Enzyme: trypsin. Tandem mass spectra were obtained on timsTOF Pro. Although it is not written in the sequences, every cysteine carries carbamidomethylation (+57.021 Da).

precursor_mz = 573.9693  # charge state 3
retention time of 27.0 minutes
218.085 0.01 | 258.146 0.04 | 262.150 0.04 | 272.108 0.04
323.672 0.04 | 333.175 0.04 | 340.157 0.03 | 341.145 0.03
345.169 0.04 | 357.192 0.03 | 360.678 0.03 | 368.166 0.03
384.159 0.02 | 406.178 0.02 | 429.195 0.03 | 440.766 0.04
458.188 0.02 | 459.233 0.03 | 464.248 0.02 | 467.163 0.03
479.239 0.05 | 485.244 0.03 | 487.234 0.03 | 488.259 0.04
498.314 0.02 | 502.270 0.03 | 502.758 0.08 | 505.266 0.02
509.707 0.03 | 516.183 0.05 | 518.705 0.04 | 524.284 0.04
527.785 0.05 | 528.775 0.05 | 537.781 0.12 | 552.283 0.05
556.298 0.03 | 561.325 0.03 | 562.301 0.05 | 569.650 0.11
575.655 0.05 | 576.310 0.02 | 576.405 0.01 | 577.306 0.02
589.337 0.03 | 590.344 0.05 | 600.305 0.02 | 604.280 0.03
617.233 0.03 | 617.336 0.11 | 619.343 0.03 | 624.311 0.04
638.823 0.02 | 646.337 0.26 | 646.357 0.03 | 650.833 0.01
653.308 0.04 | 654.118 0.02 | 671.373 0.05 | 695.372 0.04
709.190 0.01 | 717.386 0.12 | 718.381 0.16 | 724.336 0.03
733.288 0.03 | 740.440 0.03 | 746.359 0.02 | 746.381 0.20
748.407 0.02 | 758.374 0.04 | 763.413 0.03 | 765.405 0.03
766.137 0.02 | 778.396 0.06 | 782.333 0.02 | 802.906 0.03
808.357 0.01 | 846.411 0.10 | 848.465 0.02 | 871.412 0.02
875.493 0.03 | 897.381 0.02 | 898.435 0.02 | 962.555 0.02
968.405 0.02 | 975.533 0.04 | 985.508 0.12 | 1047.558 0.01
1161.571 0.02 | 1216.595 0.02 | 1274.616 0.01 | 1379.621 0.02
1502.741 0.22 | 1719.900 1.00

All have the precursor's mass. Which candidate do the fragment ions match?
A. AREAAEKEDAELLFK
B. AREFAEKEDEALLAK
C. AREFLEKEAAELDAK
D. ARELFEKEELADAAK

It's C: AREFLEKEAAELDAK.

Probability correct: 0.99
Ions assigned: 323.672 y6++, 333.175 y3, 340.157 b3-NH3, 357.192 b3, 429.195 int. AELD, 479.239 y9-NH3++, 487.234 b4-NH3, 502.270 b8++, 528.775 b9-H2O++, 537.781 b9++, 552.283 y10++, 600.305 b5-NH3, 617.336 b5, 646.337 y6, 717.386 y7, 718.381 a6, 746.381 b6, 778.396 b14-H2O++, 846.411 y8, 985.508 b8-H2O, 1274.616 b11, 1502.741 b13